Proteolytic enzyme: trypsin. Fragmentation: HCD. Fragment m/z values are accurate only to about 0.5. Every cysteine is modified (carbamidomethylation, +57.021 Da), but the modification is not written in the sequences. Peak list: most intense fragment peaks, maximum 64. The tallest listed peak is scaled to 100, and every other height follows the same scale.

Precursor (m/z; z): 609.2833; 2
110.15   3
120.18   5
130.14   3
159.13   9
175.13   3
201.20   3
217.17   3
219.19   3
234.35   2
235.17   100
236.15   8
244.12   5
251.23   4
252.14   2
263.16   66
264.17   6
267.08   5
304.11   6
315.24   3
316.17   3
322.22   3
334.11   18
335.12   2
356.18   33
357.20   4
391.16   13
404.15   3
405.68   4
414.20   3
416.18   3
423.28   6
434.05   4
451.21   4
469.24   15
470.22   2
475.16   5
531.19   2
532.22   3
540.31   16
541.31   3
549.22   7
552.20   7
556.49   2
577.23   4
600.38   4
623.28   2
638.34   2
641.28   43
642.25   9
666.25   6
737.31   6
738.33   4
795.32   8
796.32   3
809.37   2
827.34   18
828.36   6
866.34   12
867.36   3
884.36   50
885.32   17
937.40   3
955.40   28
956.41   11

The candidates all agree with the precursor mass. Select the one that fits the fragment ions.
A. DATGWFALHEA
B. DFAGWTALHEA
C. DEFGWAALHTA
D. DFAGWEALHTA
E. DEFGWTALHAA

(B)

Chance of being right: 99%
Annotation: 219.19 y2, 356.18 y3, 469.24 y4, 540.31 y5, 641.28 y6, 827.34 y7, 414.20 y7^2, 884.36 y8, 955.40 y9, 263.16 b2, 334.11 b3, 391.16 b4, 577.23 b5, 451.21 y4-18, 623.28 y6-18, 809.37 y7-18, 866.34 y8-18, 937.40 y9-18, 235.17 a2, 549.22 a5, 110.15 imm H, 120.18 imm F, 159.13 imm W, 357.20 y3 M+1, 470.22 y4 M+1, 541.31 y5 M+1, 642.25 y6 M+1, 828.36 y7 M+1, 867.36 y8-18 M+1, 885.32 y8 M+1, 956.41 y9 M+1